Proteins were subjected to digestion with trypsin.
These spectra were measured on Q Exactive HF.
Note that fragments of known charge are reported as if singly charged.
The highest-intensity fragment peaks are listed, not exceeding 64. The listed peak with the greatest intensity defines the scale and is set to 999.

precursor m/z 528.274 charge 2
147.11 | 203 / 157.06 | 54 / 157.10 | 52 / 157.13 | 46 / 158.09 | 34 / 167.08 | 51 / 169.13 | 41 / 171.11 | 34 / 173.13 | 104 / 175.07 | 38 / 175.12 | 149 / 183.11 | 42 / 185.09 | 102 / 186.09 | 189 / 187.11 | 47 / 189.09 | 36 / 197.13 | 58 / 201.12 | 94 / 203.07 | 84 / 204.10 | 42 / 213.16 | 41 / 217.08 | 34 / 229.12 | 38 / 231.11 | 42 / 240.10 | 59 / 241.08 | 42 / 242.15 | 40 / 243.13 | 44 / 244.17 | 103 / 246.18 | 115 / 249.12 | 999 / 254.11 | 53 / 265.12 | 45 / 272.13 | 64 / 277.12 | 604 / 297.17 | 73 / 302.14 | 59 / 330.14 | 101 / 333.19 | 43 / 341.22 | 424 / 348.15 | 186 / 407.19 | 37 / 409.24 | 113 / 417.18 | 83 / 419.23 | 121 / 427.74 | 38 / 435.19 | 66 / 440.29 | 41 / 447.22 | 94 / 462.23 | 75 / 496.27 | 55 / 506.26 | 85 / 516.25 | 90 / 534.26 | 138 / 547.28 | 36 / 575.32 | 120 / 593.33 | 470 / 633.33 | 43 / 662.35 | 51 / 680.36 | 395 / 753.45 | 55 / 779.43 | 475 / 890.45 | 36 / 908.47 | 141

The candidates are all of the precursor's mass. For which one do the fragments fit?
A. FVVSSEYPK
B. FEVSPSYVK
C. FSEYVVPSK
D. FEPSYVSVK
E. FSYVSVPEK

Answer: B, FEVSPSYVK. For the b and y ions, the match counts are 3 for A, 10 for B, 2 for C, 5 for D and 2 for E.

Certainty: secure, 99%
Peak assignments:
- 249.12: a2
- 277.12: b2
- 779.43: y7
- 593.33: y5
- 680.36: y6
- 147.11: y1
- 348.15: int. PSY
- 908.47: y8
- 575.32: y5-H2O
- 246.18: y2
- 409.24: y3
- 185.09: int. SP
- 330.14: int. PSY-H2O
- 201.12: int. EV-CO
- 447.22: int. PSYV
- 297.17: y5^2+
- 435.19: int. SPSY
- 272.13: int. SPS
- 496.27: y4
- 254.11: int. SPS-H2O
- 157.10: int. SP-CO
- 662.35: y6-H2O
- 167.08: int. SP-H2O
- 187.11: int. VS
- 229.12: int. EV
- 890.45: y8-H2O